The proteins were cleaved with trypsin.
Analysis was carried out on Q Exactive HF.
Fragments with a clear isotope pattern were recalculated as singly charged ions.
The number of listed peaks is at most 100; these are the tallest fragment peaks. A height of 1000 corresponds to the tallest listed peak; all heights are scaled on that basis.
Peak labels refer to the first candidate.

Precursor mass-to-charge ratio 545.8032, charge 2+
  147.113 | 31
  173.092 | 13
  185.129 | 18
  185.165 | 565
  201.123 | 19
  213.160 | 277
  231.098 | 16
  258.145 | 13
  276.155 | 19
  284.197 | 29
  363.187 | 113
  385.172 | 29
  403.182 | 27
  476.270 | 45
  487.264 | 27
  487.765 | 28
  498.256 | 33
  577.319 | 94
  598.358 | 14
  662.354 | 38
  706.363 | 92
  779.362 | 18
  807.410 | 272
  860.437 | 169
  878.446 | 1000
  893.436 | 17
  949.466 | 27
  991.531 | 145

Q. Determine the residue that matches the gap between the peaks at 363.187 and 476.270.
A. The gap comes to 113.083. The residue that fits is leucine or isoleucine (L/I), residue mass 113.084.

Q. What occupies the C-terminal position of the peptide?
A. The residue is lysine (K).

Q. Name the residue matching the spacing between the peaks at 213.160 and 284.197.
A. The interval measures 71.037 and matches alanine (A), residue mass 71.037.

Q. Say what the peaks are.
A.
y_1 +K: 147.113
y_2 +E: 276.155
y_3 +S: 363.187
y_4 +L: 476.270
y_5 +T: 577.319
y_6 +E: 706.363
y_7 +T: 807.410
y_8 +A: 878.446
y_9 +L: 991.531
b_2 +VL: 213.160
b_3 +A: 284.197
y_2-H2O: 258.145
y_8-H2O: 860.437
y_9-H2O 2+: 487.264
a_2: 185.165
int. AT: 173.092
int. LA: 185.129
int. LS: 201.123
int. TE: 231.098
int. ATET: 403.182
y_9-H2O 2+ iso1: 487.765

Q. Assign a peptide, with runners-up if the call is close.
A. VLATETLSEK - 99%

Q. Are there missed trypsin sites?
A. No.

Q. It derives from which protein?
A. RNA ligase 1 (Rlig1, Q8BHN7), residues 34 to 43.

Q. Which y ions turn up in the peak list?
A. y1, y2, y3, y4, y5, y6, y7, y8 and y9.